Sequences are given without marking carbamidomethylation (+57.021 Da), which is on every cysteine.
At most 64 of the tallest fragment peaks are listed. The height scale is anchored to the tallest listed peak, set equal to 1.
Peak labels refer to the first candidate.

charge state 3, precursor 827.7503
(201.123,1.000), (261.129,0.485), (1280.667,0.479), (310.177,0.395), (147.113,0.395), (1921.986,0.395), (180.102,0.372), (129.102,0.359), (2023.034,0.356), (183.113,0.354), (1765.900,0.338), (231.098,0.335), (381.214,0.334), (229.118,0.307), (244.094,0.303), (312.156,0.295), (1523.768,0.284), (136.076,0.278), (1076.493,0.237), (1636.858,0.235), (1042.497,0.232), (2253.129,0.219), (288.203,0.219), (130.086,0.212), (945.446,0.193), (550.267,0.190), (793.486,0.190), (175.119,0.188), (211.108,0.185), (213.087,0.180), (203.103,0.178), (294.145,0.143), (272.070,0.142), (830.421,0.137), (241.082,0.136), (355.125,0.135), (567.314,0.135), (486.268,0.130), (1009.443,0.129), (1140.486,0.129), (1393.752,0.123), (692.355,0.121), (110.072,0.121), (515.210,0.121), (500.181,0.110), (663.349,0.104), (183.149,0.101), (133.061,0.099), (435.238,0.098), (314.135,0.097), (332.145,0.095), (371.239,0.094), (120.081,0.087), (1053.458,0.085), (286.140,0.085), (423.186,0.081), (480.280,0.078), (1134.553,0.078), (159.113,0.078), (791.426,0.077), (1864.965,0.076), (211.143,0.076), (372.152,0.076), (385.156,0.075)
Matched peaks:
  147.113 y1 +K
  310.177 y2 +Y
  381.214 y3 +A
  480.280 y4 +V
  567.314 y5 +S
  793.486 y7 +LL
  1523.768 y13
  1636.858 y14 +L
  1765.900 y15 +E
  1864.965 y16 +V
  1921.986 y17 +G
  2023.034 y18 +T
  2253.129 y20 +TE
  229.118 b2 +EV
  129.102 y1-H2O
  130.086 y1-NH3
  211.108 b2-H2O
  312.156 b3-H2O
  1042.497 b19-NH3(2+)
  201.123 a2
  203.103 TE-CO internal
  213.087 TE-H2O internal
  231.098 TE internal
  244.094 NE internal
  286.140 GVE internal
  314.135 TET-H2O internal
  332.145 TET internal
  136.076 imm. Y
Best match: EVTETGVELSNEERN[Deamidated]LLSVAYK
ID confidence: 65%
Close rivals: EVTETGVELSN[Deamidated]EERNLLSVAYK (prob. 30%)
Observed mass: 2480.229 Da

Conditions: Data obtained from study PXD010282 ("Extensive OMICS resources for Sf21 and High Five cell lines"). Species in the dataset: Spodoptera frugiperda and Trichoplusia ni. The sample: strain: Sf21; material: cells; extract: tryptic peptides, high pH reversed-phase prefractionated; method: MaxQuant Andromeda peak list, HCD FTMS. Protease for the digest: trypsin. Fragment peaks have been charge-reduced to 1+ wherever their charge could be determined.